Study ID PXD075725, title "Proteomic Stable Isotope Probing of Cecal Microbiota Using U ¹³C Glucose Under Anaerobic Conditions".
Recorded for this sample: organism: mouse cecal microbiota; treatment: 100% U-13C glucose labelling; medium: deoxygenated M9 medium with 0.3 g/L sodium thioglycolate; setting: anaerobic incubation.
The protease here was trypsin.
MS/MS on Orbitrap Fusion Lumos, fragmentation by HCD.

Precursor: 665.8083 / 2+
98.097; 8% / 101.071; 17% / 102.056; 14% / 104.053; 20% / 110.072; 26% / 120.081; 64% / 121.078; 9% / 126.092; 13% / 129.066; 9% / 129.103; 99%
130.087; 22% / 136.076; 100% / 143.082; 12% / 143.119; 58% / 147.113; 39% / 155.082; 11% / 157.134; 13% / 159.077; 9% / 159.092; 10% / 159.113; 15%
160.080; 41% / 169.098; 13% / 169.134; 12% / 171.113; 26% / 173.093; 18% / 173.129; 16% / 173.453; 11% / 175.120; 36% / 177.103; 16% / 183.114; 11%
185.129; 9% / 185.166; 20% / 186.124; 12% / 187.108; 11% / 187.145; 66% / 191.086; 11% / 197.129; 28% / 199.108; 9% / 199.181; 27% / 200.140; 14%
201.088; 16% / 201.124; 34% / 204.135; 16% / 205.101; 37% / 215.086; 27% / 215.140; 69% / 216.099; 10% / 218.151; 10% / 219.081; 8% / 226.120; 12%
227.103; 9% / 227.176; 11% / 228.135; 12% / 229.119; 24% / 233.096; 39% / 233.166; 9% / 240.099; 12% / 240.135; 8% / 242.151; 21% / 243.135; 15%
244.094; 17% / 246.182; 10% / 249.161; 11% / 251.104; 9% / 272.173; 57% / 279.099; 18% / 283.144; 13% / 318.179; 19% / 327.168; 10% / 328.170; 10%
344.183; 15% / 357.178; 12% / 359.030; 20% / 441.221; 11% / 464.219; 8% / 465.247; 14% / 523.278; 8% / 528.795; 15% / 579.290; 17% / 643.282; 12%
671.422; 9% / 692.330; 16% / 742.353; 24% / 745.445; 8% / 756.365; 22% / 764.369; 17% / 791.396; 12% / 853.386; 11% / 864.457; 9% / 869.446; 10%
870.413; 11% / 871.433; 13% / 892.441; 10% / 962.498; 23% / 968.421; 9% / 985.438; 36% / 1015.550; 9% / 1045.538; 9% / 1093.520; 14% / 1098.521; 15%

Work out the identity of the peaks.
101.071 (Q immonium), 104.053 (M immonium), 120.081 (F immonium), 129.103 (y1-18), 130.087 (y1-17), 136.076 (Y immonium), 147.113 (y1), 186.124 (y2-18), 187.108 (y2-17), 204.135 (y2), 205.101 (a2), 215.086 (b2-18), 233.096 (b2), 318.179 (y3), 328.170 (b3-18), 357.178 (int(IDQ)), 465.247 (y4), 579.290 (y5), 742.353 (y6), 853.386 (y7-17), 870.413 (y7), 968.421 (y8-17), 985.438 (y8), 1098.521 (y9)

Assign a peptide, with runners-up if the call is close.
MTIDQYNFNGK
Chance of being right: 99%